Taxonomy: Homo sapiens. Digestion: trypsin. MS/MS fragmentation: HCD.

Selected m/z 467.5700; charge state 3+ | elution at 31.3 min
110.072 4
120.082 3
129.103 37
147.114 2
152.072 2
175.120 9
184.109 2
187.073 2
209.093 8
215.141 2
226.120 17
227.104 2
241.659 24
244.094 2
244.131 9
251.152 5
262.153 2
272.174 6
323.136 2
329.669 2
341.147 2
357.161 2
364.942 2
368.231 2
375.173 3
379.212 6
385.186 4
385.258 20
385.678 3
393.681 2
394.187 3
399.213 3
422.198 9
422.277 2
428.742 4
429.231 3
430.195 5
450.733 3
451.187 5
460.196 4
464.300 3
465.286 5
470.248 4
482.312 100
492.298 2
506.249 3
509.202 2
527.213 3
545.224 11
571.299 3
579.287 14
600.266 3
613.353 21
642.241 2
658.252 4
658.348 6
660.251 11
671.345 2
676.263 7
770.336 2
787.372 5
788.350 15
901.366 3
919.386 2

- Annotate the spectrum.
  175.120 y1+ +R
385.258 y3+ +PL
482.312 y4+ +P
241.659 y4++
613.353 y5+ +M
428.742 y7++ +DK
579.287 y10++ +GED
244.131 b2+ +DK
430.195 b4+ +GE
545.224 b5+ +D
660.251 b6+ +D
788.350 b7+ +K
919.386 b8+ +M
460.196 b8++
368.231 y3-NH3+
464.300 y4-H2O+
465.286 y4-NH3+
226.120 b2-H2O+
227.104 b2-NH3+
527.213 b5-H2O+
642.241 b6-H2O+
770.336 b7-H2O+
451.187 b8-H2O++
187.073 internal GE
375.173 internal DKM

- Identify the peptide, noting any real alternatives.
  DKGEDDKMPPLR (prob. 98%)

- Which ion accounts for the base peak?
  Assignment for m/z 482.312: y4+, i.e. the last 4 residues (PPLR), charge 1+.